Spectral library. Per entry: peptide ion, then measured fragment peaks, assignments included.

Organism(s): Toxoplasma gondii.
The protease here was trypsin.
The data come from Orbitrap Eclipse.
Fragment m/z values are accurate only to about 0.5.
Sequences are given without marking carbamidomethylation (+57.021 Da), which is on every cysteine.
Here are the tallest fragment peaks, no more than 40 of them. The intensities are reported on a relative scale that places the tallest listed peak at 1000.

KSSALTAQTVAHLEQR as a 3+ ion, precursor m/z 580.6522
110.09,354 Imm-H | 129.10,1000 | 175.13,308 y1 | 228.14,235 | 303.16,444 b3 or y2
377.45,326 y6^2 | 432.43,280 y3 | 435.93,318 b9-H2O^2 | 477.39,279 y8^2 | 531.34,293
541.43,297 y9^2 | 543.29,280 | 545.35,334 y4 | 567.82,312 | 571.52,729
572.35,254 | 575.07,525 precursor-H2O^3 | 577.08,337 y10^2 | 610.14,462 | 615.23,732
619.28,246 | 627.59,257 y11^2 | 682.41,618 y5 | 683.68,289 y12^2 | 707.08,243
710.73,254 | 753.49,679 y6 | 754.47,308 y6 M+1 | 763.18,466 y14^2 | 787.53,253 b8
788.69,244 | 806.66,637 y15^2 | 847.55,337 | 852.54,398 y7 | 853.57,241 y7 M+1
900.53,499 | 901.61,276 | 953.56,368 y8 | 954.66,292 | 1062.64,294
Confidence in the match: 0.99

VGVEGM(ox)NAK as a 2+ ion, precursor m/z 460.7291
84.06,207 | 102.08,231 | 129.14,336 a2 | 130.12,289 | 147.03,195 y1
191.06,240 | 201.14,319 y2-NH3 | 209.10,225 | 228.07,202 a3 | 292.93,234
316.83,201 | 326.11,247 | 329.18,239 | 346.96,273 | 363.28,197
373.88,237 | 376.87,239 | 381.31,221 | 382.93,228 y7^2 | 389.27,218
390.87,294 | 399.16,220 | 415.09,302 | 416.24,242 | 418.29,409
425.23,260 | 426.24,195 | 428.79,1000 | 432.59,259 | 441.02,221
442.70,977 | 443.42,568 | 451.60,223 precursor-H2O^2 | 452.78,198 | 601.39,236
648.40,320 | 665.33,217 y6 | 694.46,237 | 757.47,203 | 821.58,208 y8
Confidence in the match: 0.98

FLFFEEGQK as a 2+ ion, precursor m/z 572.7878
83.98,295 | 86.09,1000 Imm-L/I | 101.98,183 | 110.10,137 | 120.11,807
121.06,137 | 129.11,422 y1-H2O | 130.10,215 | 141.07,151 | 147.19,263 y1
157.12,194 | 159.04,181 | 175.07,227 | 200.20,171 | 201.10,177
212.04,143 | 218.14,187 | 233.18,775 a2 | 234.13,210 | 261.16,212 b2
332.15,173 y3 | 380.45,144 | 508.11,182 | 516.30,181 | 590.32,175 y5
626.38,161 | 628.61,155 | 650.46,171 | 662.41,135 | 688.10,315
689.08,140 | 723.48,143 | 737.35,276 y6 | 738.38,169 y6 M+1 | 744.71,150
746.42,203 | 775.57,197 | 787.55,153 | 884.56,652 y7 | 885.52,290 y7 M+1
Confidence in the match: 0.99

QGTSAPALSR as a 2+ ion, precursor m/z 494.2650
84.02,147 | 86.05,134 Imm-L/I | 101.06,67 a1 | 119.08,316 | 129.10,78
143.15,67 | 168.05,69 b2-H2O | 175.14,157 y1 | 195.07,136 | 230.16,349
244.19,67 y2-H2O | 262.26,68 y2 | 272.19,193 y5^2 | 321.14,101 | 339.15,88
359.25,175 | 372.88,355 | 414.31,110 | 435.20,151 | 446.49,68 y4
447.24,74 | 476.56,240 | 485.48,531 precursor-H2O^2 | 488.35,102 | 543.42,530 y5
544.35,150 y5 M+1 | 559.40,215 | 560.34,95 | 602.88,137 | 614.47,97 y6
630.43,469 | 647.39,116 | 701.48,145 y7 | 741.46,93 | 744.54,234
745.50,132 | 759.48,1000 | 760.43,78 | 802.56,140 y8 | 870.52,151
Confidence in the match: 0.99

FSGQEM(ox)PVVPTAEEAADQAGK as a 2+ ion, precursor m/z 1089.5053
169.06,56 | 235.16,57 b2 | 275.24,68 y3 | 277.14,80 | 386.22,71 y4-NH3
403.26,91 y4 or b4-NH3 | 420.21,71 b4 | 443.28,59 | 504.28,60 | 514.29,67
518.28,88 y5 | 531.28,97 b5-H2O | 532.29,68 | 549.28,140 b5 | 589.40,106 y6
599.41,61 | 604.36,57 | 632.35,119 | 660.47,130 y7 | 661.38,60 y7 M+1
670.42,60 | 696.34,120 b6 | 785.48,99 | 789.47,70 y8 | 892.52,75 b8
918.58,72 y9 | 927.57,83 | 984.62,67 | 989.61,61 y10 | 991.57,92 b9
1057.74,123 | 1071.76,68 b10-NH3 | 1080.45,97 precursor-H2O^2 | 1169.69,65 y12-H2O | 1187.72,1000 y12
1188.73,383 y12 M+1 | 1286.79,203 y13 | 1287.74,76 y13 M+1 | 1482.94,492 y15 | 1483.90,221 y15 M+1
Confidence in the match: 0.99